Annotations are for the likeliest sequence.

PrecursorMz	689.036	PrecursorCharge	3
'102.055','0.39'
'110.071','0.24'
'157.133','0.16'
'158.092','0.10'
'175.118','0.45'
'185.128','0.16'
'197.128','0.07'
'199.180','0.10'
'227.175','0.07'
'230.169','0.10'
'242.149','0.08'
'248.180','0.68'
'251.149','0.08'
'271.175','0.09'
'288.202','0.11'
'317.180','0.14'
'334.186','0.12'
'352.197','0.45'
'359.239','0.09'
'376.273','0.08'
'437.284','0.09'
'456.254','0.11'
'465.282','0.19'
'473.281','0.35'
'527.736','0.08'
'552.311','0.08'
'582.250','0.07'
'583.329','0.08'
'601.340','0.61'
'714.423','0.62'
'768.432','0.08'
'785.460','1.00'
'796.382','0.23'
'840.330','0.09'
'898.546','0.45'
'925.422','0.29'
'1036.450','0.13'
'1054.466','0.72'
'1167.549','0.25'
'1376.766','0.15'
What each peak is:
* 102.055 = immonium E
* 110.071 = immonium H
* 157.133 = int(LA-CO)
* 158.092 = y1-NH3+
* 175.118 = y1+
* 185.128 = int(LA)
* 197.128 = b2-H2O+
* 199.180 = int(LL-CO)
* 227.175 = int(LL)
* 242.149 = int(LQ)
* 251.149 = int(HL)
* 271.175 = y2-NH3+
* 288.202 = y2+
* 334.186 = b3-H2O+
* 352.197 = b3+
* 359.239 = y3+
* 437.284 = a4+
* 456.254 = y4-NH3+
* 465.282 = b4+
* 473.281 = y4+
* 527.736 = b9++
* 552.311 = b5+
* 601.340 = y5+
* 714.423 = y6+
* 768.432 = y7-NH3+
* 785.460 = y7+
* 796.382 = b7+
* 898.546 = y8+
* 925.422 = b8+
* 1036.450 = b9-H2O+
* 1054.466 = b9+
* 1167.549 = b10+
Peptide: LTHLSEDEELLALQNALR
Probability: 99%
Modified residues: none; Molecular formula: C89H149N25O31; Theoretical neutral mass: 2064.0851 Da; Intensity explained: 85%; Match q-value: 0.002; Protein's organism: Nematostella vectensis; Residues whose order the peaks leave open: L1-H3, E6-D7

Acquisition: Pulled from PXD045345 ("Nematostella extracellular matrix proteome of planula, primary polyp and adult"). Origin (species): Nematostella vectensis. Sample conditions: material: decellularized mesoglea (extracellular matrix). The proteins underwent trypsin digestion. For these measurements the instrument was Q Exactive.